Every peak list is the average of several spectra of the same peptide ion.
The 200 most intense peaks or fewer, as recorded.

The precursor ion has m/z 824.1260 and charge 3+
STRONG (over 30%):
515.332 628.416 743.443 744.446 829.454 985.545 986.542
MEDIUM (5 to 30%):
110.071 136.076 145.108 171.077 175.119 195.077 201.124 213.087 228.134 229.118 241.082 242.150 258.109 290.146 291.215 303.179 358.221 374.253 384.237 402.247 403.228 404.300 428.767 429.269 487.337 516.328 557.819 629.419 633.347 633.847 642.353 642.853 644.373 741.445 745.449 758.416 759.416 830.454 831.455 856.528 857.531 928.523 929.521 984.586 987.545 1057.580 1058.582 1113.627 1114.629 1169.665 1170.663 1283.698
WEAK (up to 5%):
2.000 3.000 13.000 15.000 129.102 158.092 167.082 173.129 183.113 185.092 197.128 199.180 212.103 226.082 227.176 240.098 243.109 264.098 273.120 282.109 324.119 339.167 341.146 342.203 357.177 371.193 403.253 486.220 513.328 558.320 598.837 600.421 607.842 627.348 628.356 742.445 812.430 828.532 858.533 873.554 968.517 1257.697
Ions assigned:
whole tag 145.108
y1-NH3 158.092
internal-TV-CO 173.129
y1 175.119
internal-TV-H2O 183.113
internal-LL-CO 199.180
internal-TV 201.124
internal-LL 227.176
internal-AGV 228.134
internal-LD 229.118
internal-QE-H2O 240.098
internal-LQ 242.150
internal-NQ 243.109
internal-QE 258.109
y2-NH3 273.120
y2 290.146
b2 303.179
internal-LLD 342.203
internal-DLQ 357.177
internal-LQE 371.193
a3 374.253
b3-H2O 384.237
b3 402.247
y3 403.228
b3 13C 403.253
internal-DLQE 486.220
a4 487.337
b4 515.332
b4 13C 516.328
a5 600.421
y5-NH3 627.348
y5-NH3 13C 628.356
b5 628.416
b5 13C 629.419
y5 644.373
b6 743.443
b6 13C 744.446
b6 13C2 745.449
y6 758.416
y6 13C 759.416
y7-NH3 812.430
a7 828.532
y7 829.454
y7 13C 830.454
y7 13C2 831.455
b7 856.528
b7 13C 857.531
b7 13C2 858.533
y8 928.523
y8 13C 929.521
y9-NH3 968.517
b8 984.586
y9 985.545
y9 13C 986.542
y9 13C2 987.545
b9 1113.627
b9 13C 1114.629
y11 1169.665
y11 13C 1170.663
b11-H2O 1283.698
First choice: [+144.1021]-GTVLLDLQETSLAGVANQLLDR
Certainty: near certain
Mods: an iTRAQ 4-plex tag on the N-terminus; Explained intensity: 77%; Backbone bonds with an ion: 17 of 21

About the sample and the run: The sample derives from Plasmodium falciparum. Fragment ions were generated by HCD.